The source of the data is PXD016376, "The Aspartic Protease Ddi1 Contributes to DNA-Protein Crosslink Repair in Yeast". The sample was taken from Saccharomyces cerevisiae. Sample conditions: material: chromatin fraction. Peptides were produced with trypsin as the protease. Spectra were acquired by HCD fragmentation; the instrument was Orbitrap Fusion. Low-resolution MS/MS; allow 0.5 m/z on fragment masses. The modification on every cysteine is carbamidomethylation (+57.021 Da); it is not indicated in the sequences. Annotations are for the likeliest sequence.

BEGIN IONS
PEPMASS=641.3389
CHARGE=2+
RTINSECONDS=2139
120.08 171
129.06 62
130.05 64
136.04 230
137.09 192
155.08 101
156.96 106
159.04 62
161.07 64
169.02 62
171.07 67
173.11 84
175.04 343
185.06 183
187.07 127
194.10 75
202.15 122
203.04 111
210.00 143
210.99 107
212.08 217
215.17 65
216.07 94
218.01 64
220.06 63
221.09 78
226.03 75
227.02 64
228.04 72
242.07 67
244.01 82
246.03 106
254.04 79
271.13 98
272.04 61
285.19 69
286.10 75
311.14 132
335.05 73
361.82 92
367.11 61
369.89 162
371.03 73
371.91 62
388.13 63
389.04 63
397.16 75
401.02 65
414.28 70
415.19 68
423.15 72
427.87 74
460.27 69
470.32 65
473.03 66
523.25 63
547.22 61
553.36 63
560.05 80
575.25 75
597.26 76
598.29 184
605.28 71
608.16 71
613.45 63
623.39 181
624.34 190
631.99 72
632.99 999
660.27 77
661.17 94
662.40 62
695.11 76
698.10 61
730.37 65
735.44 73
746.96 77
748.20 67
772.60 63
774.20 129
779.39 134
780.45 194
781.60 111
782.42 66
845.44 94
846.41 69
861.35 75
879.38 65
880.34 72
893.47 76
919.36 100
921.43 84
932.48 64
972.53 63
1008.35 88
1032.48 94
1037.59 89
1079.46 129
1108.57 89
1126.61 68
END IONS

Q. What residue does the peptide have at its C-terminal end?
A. Arginine [R].

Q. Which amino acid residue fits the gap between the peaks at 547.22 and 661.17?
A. Taking the difference yields 113.95, in agreement with asparagine (N), residue mass 114.04.

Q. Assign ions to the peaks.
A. immonium F 120.08, a1 129.06, y1 175.04, b2-NH3 254.04, b2 271.13, y5^2 311.14, b4 547.22, b5 661.17, b6-H2O 730.37, y6 735.44, b7 861.35, b8 1008.35, y9-NH3 1108.57

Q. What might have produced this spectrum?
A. RNFENSIFVR (0.99)